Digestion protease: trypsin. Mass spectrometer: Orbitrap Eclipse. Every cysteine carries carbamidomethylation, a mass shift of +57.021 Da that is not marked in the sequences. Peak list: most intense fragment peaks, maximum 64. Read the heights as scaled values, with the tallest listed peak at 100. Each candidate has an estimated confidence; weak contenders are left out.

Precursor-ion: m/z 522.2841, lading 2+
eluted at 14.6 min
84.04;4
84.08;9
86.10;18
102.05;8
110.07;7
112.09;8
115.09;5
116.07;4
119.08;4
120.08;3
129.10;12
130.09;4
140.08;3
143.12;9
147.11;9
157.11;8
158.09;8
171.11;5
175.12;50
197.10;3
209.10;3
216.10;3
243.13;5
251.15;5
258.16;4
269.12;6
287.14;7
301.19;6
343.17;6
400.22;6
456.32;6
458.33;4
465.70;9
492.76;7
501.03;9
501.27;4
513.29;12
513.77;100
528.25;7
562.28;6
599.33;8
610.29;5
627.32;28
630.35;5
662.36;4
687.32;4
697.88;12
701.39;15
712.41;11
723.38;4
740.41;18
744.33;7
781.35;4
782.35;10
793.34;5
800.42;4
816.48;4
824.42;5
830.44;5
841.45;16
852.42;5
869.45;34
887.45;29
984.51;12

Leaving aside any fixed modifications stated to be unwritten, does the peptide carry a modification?
Modifications to report: none.

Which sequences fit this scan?
RGEAGGVLER
Certainty: confident
Other possibilities: none

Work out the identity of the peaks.
  175.12 y1
  630.35 y6
  701.39 y7
  830.44 y8
  887.45 y9
  343.17 b3
  528.25 b6
  627.32 b7
  740.41 b8
  869.45 b9
  157.11 y1-H2O
  158.09 y1-NH3
  287.14 y2-NH3
  400.22 y3-NH3
  197.10 b2-NH3
  723.38 b8-NH3
  852.42 b9-NH3
  599.33 a7
  712.41 a8
  841.45 a9
  513.77 precursor-NH3^2+
  243.13 internal-LE
  84.04 E-H2O immonium
  86.10 L/I immonium
  102.05 E immonium
  112.09 R-NH3 immonium

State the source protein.
Uncharacterized protein (TGME49_226660, S8F0Z2), residues 1973 to 1982.

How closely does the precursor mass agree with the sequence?
Computed m/z 522.2833, giving +1.6 ppm error.

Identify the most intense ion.
The ion observed at m/z 513.77 is precursor-NH3^2+. It represents the whole peptide after loss of ammonia.